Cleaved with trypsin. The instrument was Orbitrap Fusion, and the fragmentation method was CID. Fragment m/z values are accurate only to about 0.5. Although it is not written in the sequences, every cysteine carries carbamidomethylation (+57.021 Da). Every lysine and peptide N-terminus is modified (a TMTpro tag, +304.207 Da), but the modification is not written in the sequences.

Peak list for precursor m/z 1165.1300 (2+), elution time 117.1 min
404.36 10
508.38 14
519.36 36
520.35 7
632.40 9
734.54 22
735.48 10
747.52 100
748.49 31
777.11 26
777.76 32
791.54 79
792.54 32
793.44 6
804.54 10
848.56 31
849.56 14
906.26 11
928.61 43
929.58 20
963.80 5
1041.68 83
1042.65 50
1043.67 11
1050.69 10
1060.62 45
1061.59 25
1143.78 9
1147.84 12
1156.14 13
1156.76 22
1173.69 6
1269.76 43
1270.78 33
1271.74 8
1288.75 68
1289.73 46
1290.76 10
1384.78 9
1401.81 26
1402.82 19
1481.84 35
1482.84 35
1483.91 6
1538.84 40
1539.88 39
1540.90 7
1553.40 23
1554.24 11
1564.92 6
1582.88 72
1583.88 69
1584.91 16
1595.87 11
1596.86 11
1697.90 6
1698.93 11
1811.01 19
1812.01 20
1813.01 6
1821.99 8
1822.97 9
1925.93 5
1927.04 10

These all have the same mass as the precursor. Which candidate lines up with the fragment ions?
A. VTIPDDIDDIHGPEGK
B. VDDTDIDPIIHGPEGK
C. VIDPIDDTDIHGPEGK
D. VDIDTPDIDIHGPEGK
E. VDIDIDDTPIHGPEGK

D
Looking at matched b and y ions, we get 17 for A, 18 for B, 19 for C, 27 for D and 22 for E.

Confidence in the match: secure, 99%
Identified fragments: b1 (404.36), y2 (508.38), b2 (519.36), b2 iso1 (520.35), b3 (632.40), y4 (734.54), y4 iso1 (735.48), b4 (747.52), b4 iso1 (748.49), y5 (791.54), y5 iso1 (792.54), b5 (848.56), b5 iso1 (849.56), y14(2+) (906.26), y6 (928.61), y6 iso1 (929.58), y15(2+) (963.80), y7 (1041.68), y7 iso1 (1042.65), b7 (1060.62), b7 iso1 (1061.59), precursor-H2O(2+) (1156.14), b8 (1173.69), y9 (1269.76), y9 iso1 (1270.78), b9 (1288.75), b9 iso1 (1289.73), y10 (1384.78), b10 (1401.81), b10 iso1 (1402.82), y11 (1481.84), y11 iso1 (1482.84), b11 (1538.84), b11 iso1 (1539.88), y12-H2O (1564.92), y12 (1582.88), y12 iso1 (1583.88), b12 (1595.87), b12 iso1 (1596.86), y13 (1697.90), y14 (1811.01), y14 iso1 (1812.01), b14 (1821.99), b14 iso1 (1822.97), y15 (1925.93)